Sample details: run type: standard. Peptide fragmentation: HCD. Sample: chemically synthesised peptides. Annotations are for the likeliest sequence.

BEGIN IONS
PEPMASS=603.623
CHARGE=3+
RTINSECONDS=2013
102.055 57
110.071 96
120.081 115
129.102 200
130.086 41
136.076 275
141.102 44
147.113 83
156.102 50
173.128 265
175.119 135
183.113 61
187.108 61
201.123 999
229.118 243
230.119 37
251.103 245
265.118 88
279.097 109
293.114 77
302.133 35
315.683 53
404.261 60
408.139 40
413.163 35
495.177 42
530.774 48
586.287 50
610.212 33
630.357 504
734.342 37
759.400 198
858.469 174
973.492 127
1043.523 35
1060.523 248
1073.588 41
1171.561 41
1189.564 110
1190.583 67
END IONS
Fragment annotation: 102.055 (immonium E), 136.076 (immonium Y), 175.119 (y1), 201.123 (a2), 229.118 (b2), 251.103 (int DY-CO), 265.118 (int YE-CO), 279.097 (int DY), 293.114 (int YE), 302.133 (int SDV), 315.683 (y5++), 404.261 (y3), 408.139 (int DYE), 530.774 (y9++), 586.287 (y10-H2O++), 630.357 (y5), 734.342 (y12++), 759.400 (y6), 858.469 (y7), 973.492 (y8), 1060.523 (y9), 1171.561 (y10-H2O), 1189.564 (y10)
Proposed peptides:
  DIIDYESDVEPETKR - 99%
PTMs: none | Intensity explained: 75%